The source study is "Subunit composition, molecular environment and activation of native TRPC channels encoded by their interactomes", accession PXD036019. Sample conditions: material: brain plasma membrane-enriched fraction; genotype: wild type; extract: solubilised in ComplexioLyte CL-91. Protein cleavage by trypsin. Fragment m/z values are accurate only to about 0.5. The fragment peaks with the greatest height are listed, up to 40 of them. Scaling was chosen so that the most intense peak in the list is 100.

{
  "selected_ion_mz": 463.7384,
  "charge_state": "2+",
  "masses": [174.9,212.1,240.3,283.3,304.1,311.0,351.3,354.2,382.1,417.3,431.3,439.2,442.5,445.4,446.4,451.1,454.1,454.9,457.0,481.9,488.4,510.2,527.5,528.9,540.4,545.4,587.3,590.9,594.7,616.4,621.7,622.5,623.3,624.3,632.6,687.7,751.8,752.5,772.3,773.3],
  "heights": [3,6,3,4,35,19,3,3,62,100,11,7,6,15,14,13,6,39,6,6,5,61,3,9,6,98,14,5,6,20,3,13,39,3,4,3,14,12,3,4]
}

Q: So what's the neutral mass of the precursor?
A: With 1.00728 as the proton mass, (m/z − 1.00728) × 2 = 925.462 Da.

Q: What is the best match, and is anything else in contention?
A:
1. [Gln->pyro-Glu]-QQAAGALER (99%)

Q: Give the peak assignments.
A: y1 = 174.9, y2 = 304.1, y3 = 417.3, y4 = 488.4, y5 = 545.4, y6 = 616.4, b2 = 240.3, b3 = 311.0, b4 = 382.1, b5 = 439.2, b6 = 510.2, b7 = 623.3, b8 = 752.5, a2 = 212.1, a3 = 283.3, a4 = 354.2, precursor-H2O^2 = 454.9, b7+i = 624.3